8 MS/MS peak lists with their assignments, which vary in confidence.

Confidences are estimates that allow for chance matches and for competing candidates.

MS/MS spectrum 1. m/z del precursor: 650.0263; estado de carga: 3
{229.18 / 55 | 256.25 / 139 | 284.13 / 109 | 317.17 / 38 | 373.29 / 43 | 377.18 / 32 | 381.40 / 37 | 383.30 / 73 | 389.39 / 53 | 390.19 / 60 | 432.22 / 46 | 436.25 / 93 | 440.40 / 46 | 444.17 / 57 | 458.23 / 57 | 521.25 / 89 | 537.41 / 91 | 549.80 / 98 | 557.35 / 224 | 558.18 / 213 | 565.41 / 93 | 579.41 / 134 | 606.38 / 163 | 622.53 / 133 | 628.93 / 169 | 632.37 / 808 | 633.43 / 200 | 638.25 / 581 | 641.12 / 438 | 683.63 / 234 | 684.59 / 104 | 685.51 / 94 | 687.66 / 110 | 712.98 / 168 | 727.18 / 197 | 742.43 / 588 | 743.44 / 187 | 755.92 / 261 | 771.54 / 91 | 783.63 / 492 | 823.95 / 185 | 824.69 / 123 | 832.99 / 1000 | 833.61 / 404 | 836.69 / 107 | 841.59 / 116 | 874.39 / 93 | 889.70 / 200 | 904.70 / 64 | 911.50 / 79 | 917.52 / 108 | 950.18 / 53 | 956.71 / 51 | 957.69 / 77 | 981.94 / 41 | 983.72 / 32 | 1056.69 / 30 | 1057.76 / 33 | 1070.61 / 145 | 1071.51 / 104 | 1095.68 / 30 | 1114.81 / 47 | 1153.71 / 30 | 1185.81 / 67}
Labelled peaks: {"y15^2": 832.99, "b11^2": 638.25, "y14^2": 783.63, "y12^2": 683.63, "y5-H2O": 557.35, "y16^2": 889.70, "y13^2": 727.18, "y15-H2O^2": 823.95, "b11-H2O^2": 628.93, "a2": 256.25, "b12^2": 687.66, "b2": 284.13, "b5-H2O": 565.41, "b14-H2O^2": 771.54, "b3": 383.30, "y3": 389.39, "y7^2": 381.40}
Candidate: [Carbamidomethyl]-LLVISPYDKTSVADIEK
Match confidence: 70%
Other possibilities: -

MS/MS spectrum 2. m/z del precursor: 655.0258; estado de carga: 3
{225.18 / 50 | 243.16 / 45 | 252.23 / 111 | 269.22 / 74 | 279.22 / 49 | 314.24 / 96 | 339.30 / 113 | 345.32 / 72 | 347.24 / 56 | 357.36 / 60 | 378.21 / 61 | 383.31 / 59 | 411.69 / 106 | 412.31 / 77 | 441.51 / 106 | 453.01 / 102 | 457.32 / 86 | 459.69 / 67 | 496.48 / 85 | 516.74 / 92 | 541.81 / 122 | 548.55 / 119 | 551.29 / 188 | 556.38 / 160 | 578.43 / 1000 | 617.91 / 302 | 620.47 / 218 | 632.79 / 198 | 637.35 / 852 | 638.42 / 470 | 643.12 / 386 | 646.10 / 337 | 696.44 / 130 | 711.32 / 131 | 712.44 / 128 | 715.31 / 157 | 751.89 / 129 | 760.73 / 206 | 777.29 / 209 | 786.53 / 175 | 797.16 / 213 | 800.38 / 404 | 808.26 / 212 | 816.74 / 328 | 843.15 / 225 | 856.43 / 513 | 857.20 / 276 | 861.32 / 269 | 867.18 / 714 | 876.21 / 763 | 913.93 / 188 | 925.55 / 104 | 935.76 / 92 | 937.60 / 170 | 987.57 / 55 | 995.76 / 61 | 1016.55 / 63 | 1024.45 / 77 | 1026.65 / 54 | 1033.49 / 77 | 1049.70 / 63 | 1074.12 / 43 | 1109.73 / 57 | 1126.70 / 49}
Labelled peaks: {"y15^2": 876.21, "y15-H2O^2": 867.18, "b15^2": 856.43, "b14^2": 800.38, "y8": 937.60, "y2": 252.23, "y7^2": 411.69, "y16^2": 925.55, "b8^2": 457.32, "y9-NH3": 1033.49, "y3-H2O": 347.24, "b9": 1026.65}
Candidate: IVPLFNDNIDTDQIIPK[Label:13C(6)15N(2)]
Match confidence: 65%
Other possibilities: -

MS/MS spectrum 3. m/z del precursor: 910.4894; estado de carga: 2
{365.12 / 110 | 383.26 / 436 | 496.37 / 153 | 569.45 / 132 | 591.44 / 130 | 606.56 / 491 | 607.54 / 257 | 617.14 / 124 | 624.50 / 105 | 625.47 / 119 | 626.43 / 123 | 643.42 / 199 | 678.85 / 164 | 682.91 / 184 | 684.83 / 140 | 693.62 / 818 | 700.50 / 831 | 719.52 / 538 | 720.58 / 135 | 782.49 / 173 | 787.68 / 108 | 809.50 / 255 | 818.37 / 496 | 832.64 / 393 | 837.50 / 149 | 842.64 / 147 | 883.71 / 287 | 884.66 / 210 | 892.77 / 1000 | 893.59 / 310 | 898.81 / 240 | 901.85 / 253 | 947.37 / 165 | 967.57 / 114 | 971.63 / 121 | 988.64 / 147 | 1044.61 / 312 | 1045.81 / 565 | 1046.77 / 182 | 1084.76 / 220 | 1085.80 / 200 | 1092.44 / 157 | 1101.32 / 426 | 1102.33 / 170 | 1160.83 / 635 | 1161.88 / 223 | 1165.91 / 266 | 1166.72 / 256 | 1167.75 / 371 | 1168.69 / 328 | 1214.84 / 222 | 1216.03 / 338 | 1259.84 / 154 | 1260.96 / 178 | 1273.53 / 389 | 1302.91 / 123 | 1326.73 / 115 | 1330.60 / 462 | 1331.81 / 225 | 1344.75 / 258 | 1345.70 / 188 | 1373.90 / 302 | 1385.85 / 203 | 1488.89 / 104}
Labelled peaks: {"y10": 1160.83, "y9": 1045.81, "y6": 719.52, "y14^2": 818.37, "y5": 606.56, "y3": 383.26, "y7": 832.64, "y12": 1373.90, "y5 13C": 607.54, "parent-H2O^2": 901.85, "y10 13C": 1161.88, "b11": 1214.84, "b6-NH3": 643.42, "y9 13C": 1046.77, "y11": 1259.84, "b9": 988.64, "y6 13C": 720.58, "b9-NH3": 971.63}
Candidate: GQFNNVDNVIISK[Label:13C(6)15N(2)]PMK[Label:13C(6)15N(2)]
Match confidence: 99%
Other possibilities: -

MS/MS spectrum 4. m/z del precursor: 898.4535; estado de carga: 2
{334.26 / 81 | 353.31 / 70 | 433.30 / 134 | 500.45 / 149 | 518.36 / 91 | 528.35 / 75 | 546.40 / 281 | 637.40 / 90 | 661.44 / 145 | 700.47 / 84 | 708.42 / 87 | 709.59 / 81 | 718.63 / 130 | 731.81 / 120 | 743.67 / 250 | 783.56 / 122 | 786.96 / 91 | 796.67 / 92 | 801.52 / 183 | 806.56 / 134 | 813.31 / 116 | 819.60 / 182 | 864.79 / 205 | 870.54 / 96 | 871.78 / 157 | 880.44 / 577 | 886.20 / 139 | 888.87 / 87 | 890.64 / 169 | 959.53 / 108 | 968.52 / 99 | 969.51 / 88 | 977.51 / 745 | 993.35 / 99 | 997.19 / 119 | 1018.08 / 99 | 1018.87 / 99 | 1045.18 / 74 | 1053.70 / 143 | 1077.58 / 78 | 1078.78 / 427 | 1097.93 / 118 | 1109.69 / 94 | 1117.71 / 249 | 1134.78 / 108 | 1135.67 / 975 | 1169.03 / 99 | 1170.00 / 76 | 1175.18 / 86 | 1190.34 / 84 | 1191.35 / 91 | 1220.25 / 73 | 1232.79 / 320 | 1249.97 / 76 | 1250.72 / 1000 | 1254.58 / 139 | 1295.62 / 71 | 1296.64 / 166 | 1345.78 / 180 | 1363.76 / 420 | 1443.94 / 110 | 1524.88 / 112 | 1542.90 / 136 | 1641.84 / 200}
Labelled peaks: {"y11": 1250.72, "y10": 1135.67, "y8": 977.51, "y9": 1078.78, "y12": 1363.76, "b5": 546.40, "y6": 743.67, "y10-H2O": 1117.71, "b15": 1641.84, "b8-H2O": 801.52, "b8": 819.60, "y12-H2O": 1345.78, "y7": 890.64, "b12": 1296.64, "y4": 500.45, "b6": 661.44, "b10": 1053.70, "b14": 1542.90, "b4": 433.30, "b7": 718.63, "b14-H2O": 1524.88, "b13": 1443.94, "y8-H2O": 959.53, "y14^2": 796.67, "a5": 518.36, "b7-H2O": 700.47, "b3": 334.26, "b5-H2O": 528.35, "y3": 353.31}
Candidate: GFEVLDGTSFNEFVVK[Label:13C(6)15N(2)]
Match confidence: 99%
Other possibilities: -

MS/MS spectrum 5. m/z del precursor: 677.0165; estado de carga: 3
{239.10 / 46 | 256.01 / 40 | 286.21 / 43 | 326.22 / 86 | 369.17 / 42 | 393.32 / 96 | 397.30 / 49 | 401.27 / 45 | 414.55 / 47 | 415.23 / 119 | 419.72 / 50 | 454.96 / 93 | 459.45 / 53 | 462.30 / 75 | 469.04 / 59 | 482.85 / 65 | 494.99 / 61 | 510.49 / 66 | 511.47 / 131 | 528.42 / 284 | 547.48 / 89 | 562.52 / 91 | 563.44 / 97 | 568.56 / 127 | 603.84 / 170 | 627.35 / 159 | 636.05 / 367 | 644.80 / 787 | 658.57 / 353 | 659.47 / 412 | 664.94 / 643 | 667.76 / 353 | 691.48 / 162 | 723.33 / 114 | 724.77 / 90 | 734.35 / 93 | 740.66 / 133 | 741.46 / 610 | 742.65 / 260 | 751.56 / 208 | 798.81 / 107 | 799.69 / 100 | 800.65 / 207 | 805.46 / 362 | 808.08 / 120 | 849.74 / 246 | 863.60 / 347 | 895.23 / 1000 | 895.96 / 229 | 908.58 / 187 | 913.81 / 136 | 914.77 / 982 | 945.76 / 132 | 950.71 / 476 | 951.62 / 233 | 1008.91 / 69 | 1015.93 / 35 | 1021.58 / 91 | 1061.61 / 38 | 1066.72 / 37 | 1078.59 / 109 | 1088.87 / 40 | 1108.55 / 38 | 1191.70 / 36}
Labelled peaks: {"y11^2": 644.80, "b6": 741.46, "y11-H2O^2": 636.05, "y6": 805.46, "b15-H2O^2": 863.60, "y4": 528.42, "b6 13C": 742.65, "b13^2": 751.56, "b11-H2O^2": 603.84, "y5": 691.48, "b10-H2O^2": 568.56, "y3": 415.23, "y9": 1078.59, "b7^2": 419.72, "y3-H2O": 397.30, "y2": 286.21, "y9-NH3": 1061.61, "b9": 1066.72, "y10": 1191.70}
Candidate: NK[Label:13C(6)15N(2)]FETLPIDSANYIETR[Label:13C(6)15N(4)]
Match confidence: 99%
Other possibilities: -

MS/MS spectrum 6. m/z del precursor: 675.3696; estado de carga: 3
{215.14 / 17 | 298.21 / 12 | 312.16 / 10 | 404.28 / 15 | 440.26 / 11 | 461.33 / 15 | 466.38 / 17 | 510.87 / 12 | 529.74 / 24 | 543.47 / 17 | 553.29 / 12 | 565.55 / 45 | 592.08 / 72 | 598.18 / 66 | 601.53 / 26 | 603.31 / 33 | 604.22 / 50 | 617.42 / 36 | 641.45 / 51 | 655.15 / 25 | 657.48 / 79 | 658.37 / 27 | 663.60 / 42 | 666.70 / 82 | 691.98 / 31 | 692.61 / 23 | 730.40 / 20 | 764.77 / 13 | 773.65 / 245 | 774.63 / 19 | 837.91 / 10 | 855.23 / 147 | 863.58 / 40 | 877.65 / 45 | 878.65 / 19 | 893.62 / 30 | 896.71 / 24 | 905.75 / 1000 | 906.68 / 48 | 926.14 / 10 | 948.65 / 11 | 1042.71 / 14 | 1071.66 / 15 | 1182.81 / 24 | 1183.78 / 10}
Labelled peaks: {"y16^2": 905.75, "y14^2": 773.65, "y15^2": 855.23, "y11^2": 592.08, "y12^2": 641.45, "y16^3": 604.22, "y8": 877.65, "y13^2": 691.98, "b9-H2O^2": 529.74, "y11": 1182.81, "y16-H2O^2": 896.71, "y8 13C": 878.65, "y11 13C": 1183.78}
Candidate: TITYYTVPHAPAQDIVVK[Label:13C(6)15N(2)]
Match confidence: 99%
Other possibilities: -

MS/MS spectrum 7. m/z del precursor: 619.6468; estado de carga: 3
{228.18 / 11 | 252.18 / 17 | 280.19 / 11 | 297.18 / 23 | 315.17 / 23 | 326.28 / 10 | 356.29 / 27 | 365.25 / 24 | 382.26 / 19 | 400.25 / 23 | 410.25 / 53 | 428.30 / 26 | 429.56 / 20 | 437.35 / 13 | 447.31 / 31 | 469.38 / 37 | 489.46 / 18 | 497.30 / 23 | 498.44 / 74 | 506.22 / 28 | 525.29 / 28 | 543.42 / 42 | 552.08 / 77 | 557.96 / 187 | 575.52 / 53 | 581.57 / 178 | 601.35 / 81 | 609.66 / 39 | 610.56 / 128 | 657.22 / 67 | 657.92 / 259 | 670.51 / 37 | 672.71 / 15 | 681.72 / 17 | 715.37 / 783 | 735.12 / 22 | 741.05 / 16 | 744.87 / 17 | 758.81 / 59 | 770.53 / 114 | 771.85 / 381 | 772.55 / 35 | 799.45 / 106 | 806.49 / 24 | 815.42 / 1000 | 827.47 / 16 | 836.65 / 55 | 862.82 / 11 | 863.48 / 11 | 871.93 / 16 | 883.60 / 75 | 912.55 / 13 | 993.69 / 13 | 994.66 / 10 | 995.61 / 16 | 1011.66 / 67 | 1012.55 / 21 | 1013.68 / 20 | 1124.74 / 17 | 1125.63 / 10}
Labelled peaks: {"y14^2": 815.42, "y12^2": 715.37, "y13^2": 771.85, "y11^2": 657.92, "b15-H2O^2": 799.45, "y5-H2O": 601.35, "b5-H2O": 410.25, "b6": 543.42, "b6-H2O": 525.29, "y3": 356.29, "b5": 428.30, "y14-H2O^2": 806.49, "b4": 315.17, "b4-H2O": 297.18}
Candidate: GGISIDPYTNYGR[Label:13C(6)15N(4)]PNSK[Label:13C(6)15N(2)]
Match confidence: 90%
Other possibilities: -

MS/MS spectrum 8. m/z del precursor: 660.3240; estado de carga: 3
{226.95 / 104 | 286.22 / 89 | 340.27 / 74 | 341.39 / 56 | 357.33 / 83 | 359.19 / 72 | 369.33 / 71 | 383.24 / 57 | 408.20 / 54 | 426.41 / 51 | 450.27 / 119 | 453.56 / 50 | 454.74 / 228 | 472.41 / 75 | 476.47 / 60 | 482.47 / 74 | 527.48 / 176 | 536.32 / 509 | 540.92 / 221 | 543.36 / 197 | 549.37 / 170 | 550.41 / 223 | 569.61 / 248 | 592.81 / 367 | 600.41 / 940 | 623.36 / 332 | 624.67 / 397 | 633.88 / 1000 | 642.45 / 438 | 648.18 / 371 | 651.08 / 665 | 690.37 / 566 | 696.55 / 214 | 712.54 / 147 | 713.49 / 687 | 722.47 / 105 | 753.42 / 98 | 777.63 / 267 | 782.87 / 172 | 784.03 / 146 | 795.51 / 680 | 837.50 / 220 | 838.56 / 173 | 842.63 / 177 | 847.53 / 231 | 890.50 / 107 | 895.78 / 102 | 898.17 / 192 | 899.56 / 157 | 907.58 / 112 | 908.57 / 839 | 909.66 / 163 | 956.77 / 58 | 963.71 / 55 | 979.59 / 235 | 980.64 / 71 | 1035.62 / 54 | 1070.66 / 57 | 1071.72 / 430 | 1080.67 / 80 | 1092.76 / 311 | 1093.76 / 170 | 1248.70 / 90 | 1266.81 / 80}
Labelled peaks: {"y10^2": 633.88, "b6": 600.41, "b7": 713.49, "y11^2": 690.37, "y9^2": 569.61, "y4-NH3": 550.41, "b8": 842.63, "b10^2": 527.48, "y4-H2O": 549.37, "b7^2": 357.33, "y10": 1266.81, "b4": 359.19, "b10-H2O": 1035.62}
Candidate: GDSVQILEPNDEDK[Label:13C(6)15N(2)]FEK[Label:13C(6)15N(2)]
Match confidence: 60%
Other possibilities: -

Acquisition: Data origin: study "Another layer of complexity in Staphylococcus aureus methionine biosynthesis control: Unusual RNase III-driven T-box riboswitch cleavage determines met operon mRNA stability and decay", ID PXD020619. The sample material stems from Staphylococcus aureus subsp. aureus str. Newman. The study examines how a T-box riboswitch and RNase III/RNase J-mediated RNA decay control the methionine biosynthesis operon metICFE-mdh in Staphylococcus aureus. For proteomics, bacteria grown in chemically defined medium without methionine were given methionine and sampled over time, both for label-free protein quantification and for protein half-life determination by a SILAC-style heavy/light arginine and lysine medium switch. Protein cleavage by trypsin. The fragment scans are low resolution (about ±0.5 m/z).